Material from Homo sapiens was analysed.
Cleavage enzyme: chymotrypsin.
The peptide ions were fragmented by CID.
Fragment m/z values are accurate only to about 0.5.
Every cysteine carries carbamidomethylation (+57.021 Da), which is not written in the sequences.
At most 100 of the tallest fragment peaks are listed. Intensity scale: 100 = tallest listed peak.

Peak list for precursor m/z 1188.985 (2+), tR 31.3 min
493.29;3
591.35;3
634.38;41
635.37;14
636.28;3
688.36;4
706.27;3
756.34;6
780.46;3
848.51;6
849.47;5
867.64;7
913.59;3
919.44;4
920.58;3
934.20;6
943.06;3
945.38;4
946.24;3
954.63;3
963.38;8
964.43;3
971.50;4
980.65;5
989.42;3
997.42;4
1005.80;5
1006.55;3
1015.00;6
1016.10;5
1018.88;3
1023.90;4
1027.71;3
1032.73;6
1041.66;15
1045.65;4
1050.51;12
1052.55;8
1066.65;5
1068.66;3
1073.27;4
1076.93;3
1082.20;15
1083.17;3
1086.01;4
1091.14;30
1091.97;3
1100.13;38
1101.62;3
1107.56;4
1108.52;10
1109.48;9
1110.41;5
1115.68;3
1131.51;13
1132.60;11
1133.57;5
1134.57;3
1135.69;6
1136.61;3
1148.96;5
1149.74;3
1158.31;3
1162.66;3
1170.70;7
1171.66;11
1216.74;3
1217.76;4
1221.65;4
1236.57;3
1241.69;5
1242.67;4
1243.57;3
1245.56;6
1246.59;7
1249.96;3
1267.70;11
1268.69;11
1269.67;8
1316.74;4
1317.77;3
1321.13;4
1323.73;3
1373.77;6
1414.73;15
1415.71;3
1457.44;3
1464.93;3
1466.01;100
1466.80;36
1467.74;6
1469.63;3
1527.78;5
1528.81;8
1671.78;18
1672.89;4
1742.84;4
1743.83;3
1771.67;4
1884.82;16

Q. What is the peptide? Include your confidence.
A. {"SGEGSCQPCPANSHSNTIGSAVC": "99%"}

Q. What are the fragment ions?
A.
ion	m/z
y5	493.29
y10	1045.65
y11	1132.60
y12	1246.59
y14	1414.73
y16	1671.78
b7	706.27
b9	963.38
b11	1131.51
b12	1245.56
b14	1469.63
b17	1771.67
b18	1884.82
b21^2	1050.51
b22^2	1100.13
b7-H2O	688.36
b9-H2O	945.38
b21-H2O^2	1041.66
b22-H2O^2	1091.14
b9-H2O+i	946.24
b9+i	964.43
y11+i	1133.57
y14+i	1415.71
y16+i	1672.89

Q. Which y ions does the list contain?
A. y5, y10, y11, y12, y14 and y16.